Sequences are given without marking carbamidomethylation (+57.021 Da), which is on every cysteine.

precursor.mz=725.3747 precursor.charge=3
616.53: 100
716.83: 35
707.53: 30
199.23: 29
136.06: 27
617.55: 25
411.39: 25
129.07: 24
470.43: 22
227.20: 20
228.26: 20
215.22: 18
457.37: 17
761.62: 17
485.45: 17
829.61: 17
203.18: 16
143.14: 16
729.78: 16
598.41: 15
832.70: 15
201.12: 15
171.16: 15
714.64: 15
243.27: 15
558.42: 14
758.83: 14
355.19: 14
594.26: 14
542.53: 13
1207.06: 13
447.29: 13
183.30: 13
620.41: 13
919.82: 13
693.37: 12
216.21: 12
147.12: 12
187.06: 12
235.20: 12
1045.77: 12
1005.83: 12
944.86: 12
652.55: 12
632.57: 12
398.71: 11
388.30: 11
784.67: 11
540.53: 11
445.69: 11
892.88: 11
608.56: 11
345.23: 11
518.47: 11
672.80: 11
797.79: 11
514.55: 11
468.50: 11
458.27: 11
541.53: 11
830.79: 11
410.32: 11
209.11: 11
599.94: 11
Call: INN[Deamidated]AAFEAVVVTNTIPQEDK
Confidence: likely
Competing matches: IN[Deamidated]NAAFEAVVVTNTIPQEDK (long shot)
Localization is not certain.
Observed mass: 2173.102 Da
Marked peaks for the leading candidate: 468.50 b5-NH3 | 485.45 b5 | 598.41 y5-H2O | 616.53 y5 | 617.55 y5+i | 632.57 b6 | 707.53 y13^2 | 729.78 y6 | 761.62 b7 | 832.70 b8 | 892.88 b17^2 | 944.86 y8 | 1005.83 b19-H2O^2 | 1045.77 y9

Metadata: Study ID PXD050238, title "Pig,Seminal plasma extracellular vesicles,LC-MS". Organism: Sus scrofa domesticus. Experimental condition: strain: Yorkshire; material: seminal plasma extracellular vesicles; extract: ultracentrifugation-isolated vesicles, urea lysis, FASP trypsin digest. The peptides result from digestion with trypsin. Instrument used: Orbitrap Fusion. Fragmentation used: HCD. Fragments were measured at unit resolution, so match them within 0.5 m/z.